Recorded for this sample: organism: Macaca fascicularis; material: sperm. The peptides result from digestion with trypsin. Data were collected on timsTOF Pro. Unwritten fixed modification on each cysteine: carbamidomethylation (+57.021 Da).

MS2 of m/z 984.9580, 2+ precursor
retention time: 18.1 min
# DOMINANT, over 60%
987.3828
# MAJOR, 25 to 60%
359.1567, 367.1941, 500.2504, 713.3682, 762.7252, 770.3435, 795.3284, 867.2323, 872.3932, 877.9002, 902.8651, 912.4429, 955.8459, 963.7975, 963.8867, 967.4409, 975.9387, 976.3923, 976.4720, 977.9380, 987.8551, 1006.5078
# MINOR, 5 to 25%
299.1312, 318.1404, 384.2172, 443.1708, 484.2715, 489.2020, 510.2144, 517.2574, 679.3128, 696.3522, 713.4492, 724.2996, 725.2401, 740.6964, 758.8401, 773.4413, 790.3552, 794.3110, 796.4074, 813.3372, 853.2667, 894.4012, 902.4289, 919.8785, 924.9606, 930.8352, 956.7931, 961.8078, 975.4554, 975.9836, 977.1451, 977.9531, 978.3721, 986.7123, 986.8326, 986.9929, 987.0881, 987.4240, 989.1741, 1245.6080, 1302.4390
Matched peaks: 724.2996 (y6), 795.3284 (y7), 894.4012 (y8), 770.3435 (y15^2), 517.2574 (b5), 713.3682 (b7), 1245.6080 (b13), 299.1312 (b3-H2O), 696.3522 (b7-NH3), 796.4074 (b8-H2O), 975.9387 (precursor-H2O^2)
Suggested sequence: SQTLSPVTSSSVASQSCSR
How sure: 90%
Mods: only the fixed ones
Molecular formula: C77H133N25O33S
Calculated monoisotopic mass: 1967.9218 Da
Intensity explained: 17%
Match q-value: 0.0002
Stretches of unproven order: S1-L4, P6-V7, T8-S11, S14-R19